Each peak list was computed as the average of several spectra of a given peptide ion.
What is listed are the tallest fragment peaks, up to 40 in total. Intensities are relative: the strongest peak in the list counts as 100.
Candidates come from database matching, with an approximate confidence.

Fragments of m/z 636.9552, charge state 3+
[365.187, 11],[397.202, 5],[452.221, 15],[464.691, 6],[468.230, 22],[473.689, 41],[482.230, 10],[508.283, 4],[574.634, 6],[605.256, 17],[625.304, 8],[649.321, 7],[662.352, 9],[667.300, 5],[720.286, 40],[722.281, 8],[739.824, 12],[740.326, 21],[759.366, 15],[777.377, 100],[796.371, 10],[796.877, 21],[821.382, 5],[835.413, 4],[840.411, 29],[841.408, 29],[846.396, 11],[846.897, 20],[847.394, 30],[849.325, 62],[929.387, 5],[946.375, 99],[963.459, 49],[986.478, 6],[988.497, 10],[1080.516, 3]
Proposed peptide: GAVHSPLDWPEDEWDR
Estimated probability: 0.99
Elemental formula: C85H117N23O28
Monoisotopic mass: 1907.8438 Da
Share of listed intensity explained: 63%
Residues the ladder does not order: G1-H4, P6-L7, E13-R16
Fragment matches: b4 at 365.187 | b5 at 452.221 | y7-H2O++ at 464.691 | y7++ at 473.689 | b9++ at 482.230 | y4 at 605.256 | b7 at 662.352 | y5 at 720.286 | b8-H2O at 759.366 | b8 at 777.377 | y6 at 849.325 | y7 at 946.375 | b9 at 963.459

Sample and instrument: The sample comes from Zea mays. Fragmentation mode: CID.